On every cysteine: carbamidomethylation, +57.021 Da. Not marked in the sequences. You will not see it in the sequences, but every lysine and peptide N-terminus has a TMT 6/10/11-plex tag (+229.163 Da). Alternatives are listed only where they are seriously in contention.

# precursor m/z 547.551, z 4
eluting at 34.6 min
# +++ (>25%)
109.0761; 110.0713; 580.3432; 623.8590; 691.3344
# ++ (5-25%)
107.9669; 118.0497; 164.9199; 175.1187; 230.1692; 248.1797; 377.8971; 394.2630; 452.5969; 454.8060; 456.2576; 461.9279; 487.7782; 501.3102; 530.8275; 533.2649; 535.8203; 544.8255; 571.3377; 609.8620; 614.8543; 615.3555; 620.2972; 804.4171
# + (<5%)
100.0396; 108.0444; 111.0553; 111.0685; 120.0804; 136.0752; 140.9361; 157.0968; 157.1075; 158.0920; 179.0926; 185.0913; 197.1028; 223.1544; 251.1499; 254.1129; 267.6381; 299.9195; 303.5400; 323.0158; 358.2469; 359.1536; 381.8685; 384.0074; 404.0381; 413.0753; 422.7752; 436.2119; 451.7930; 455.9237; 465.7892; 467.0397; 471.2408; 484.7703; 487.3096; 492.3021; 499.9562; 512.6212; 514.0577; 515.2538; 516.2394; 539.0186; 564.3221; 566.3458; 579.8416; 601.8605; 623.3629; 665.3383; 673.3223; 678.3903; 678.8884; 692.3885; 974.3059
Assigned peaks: 110.0713 -> immonium H, 157.0968 -> int. SP-CO, 157.1075 -> y1-H2O, 158.0920 -> y1-NH3, 175.1187 -> y1, 185.0913 -> int. SP, 223.1544 -> int. HL-CO, 230.1692 -> tag ion, 251.1499 -> int. HL, 358.2469 -> b2^2, 359.1536 -> int. SPSS, 436.2119 -> y4, 461.9279 -> b10^3, 465.7892 -> b5^2, 471.2408 -> y9^2, 492.3021 -> b6-H2O^2, 501.3102 -> b6^2, 515.2538 -> y5-H2O, 516.2394 -> y5-NH3, 533.2649 -> y5, 535.8203 -> b7-H2O^2, 544.8255 -> b7^2, 571.3377 -> b8-H2O^2, 580.3432 -> b8^2, 614.8543 -> b9-H2O^2, 615.3555 -> b9-H2O^2+i, 620.2972 -> y6, 623.8590 -> b9^2, 673.3223 -> y7-H2O, 691.3344 -> y7, 692.3885 -> b10^2, 804.4171 -> y8
Peptide: KQAGSASASHLASPSSSR, very high
Explained intensity: 62%; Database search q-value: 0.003; Species: Mus musculus; Precursor neutral mass: 2186.175 Da; Order taken from the database: K1-Q2, A3-S5

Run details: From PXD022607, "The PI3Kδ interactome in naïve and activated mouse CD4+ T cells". The sample material stems from Mus musculus. Affinity purification of biotin-tagged PI3K p110δ from primary mouse CD4+ T cells, compared with control purifications from BirA-only mice, identifies the p110δ interactome. Purifications from unstimulated and TCR-stimulated cells were compared, and the interactome of naïve CD4+ T cells was compared with that of IL-2-expanded T cell blasts. Three independent experiments were TMT10plex-labelled and pooled. Proteins were proteolysed with trypsin. Peptides were fragmented with HCD and the spectra were recorded on Q Exactive Plus.